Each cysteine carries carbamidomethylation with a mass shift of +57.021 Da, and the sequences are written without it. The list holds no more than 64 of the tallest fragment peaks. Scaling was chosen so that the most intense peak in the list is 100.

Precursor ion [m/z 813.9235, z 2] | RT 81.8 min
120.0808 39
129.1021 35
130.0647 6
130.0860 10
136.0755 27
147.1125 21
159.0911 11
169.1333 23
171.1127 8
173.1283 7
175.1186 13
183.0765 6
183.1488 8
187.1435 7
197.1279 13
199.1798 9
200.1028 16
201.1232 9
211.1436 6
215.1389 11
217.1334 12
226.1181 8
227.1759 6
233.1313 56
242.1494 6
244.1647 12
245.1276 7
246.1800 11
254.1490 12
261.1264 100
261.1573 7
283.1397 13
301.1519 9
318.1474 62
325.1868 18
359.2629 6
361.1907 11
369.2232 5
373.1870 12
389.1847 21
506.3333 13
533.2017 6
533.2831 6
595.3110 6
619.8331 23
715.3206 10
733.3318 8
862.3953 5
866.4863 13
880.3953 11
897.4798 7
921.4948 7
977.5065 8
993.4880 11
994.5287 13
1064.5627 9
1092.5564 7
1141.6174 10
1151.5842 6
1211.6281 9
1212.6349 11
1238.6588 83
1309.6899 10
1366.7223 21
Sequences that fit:
  M[+15.9949]LGAPFQCSIFLVK, probability 0.99
Modified residues: oxidation on M1
Calculated mass: 1625.8310 Da
Backbone bonds with an ion: 10 of 13
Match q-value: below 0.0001
What each peak is: 147.1125 -> y1, 246.1800 -> y2, 359.2629 -> y3, 506.3333 -> y4, 866.4863 -> y7, 994.5287 -> y8, 1141.6174 -> y9, 1238.6588 -> y10, 619.8331 -> y10²⁺, 1309.6899 -> y11, 1366.7223 -> y12, 261.1264 -> b2, 318.1474 -> b3, 389.1847 -> b4, 129.1021 -> y1-H2O, 130.0860 -> y1-NH3, 977.5065 -> y8-NH3, 197.1279 -> b2-CH4SO, 254.1490 -> b3-CH4SO, 325.1868 -> b4-CH4SO, 233.1313 -> a2, 361.1907 -> a4, 171.1127 -> internal LG, 173.1283 -> internal SI-CO, 201.1232 -> internal SI, 217.1334 -> internal PF-CO, 226.1181 -> internal GAP, 242.1494 -> internal LGA, 245.1276 -> internal PF, 261.1573 -> internal IF, 373.1870 -> internal PFQ, 733.3318 -> internal PFQCSI, 120.0808 -> immonium F

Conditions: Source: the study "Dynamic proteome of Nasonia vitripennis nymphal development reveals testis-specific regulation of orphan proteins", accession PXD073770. The sample was obtained from Nasonia vitripennis. Enzyme: trypsin. Mass spectrometer used: Q Exactive HF.